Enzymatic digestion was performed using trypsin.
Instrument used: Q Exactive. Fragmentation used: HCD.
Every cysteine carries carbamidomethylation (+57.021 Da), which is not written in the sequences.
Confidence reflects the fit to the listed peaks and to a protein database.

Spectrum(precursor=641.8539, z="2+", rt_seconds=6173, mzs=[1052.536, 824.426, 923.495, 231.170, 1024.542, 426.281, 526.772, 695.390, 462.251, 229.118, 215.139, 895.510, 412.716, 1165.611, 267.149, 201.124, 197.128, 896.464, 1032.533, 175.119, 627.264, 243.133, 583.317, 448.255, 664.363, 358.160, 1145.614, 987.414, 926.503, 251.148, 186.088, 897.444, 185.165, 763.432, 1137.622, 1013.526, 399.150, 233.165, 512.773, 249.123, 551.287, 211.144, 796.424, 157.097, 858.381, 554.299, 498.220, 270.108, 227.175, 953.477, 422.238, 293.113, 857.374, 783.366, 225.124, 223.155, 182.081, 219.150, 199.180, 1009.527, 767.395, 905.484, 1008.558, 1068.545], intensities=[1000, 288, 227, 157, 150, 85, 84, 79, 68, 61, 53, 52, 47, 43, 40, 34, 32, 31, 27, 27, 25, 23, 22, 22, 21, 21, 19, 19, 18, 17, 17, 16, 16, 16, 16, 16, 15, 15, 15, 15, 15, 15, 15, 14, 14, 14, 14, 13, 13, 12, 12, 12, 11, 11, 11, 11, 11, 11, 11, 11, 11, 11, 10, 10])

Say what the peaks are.
y2: 231.170
y9: 1013.526
b2: 157.097
b4: 426.281
b7: 695.390
b8: 824.426
b8(2+): 412.716
b9: 923.495
b9(2+): 462.251
b10: 1052.536
b10(2+): 526.772
b11: 1165.611
b11(2+): 583.317
b9-H2O: 905.484
a10: 1024.542
a11: 1137.622
int(EV-CO): 201.124
int(EI-CO): 215.139
int(EI-H2O): 225.124
int(EV): 229.118
int(EI): 243.133
int(PGD): 270.108
int(EVE): 358.160
int(PGDE): 399.150
int(PGDEV): 498.220
int(PGDEVE): 627.264

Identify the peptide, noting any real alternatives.
GVLRPGDEVEIV, very high, 99%

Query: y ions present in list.
y2 and y9.

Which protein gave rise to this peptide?
Elongation factor Tu (tufA, O66429), residues 244 to 255.

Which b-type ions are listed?
b2, b4, b7, b8, b9, b10 and b11.

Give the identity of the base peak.
Assignment for m/z 1052.536: b10, i.e. the first 10 residues (GVLRPGDEVE), charge 1+.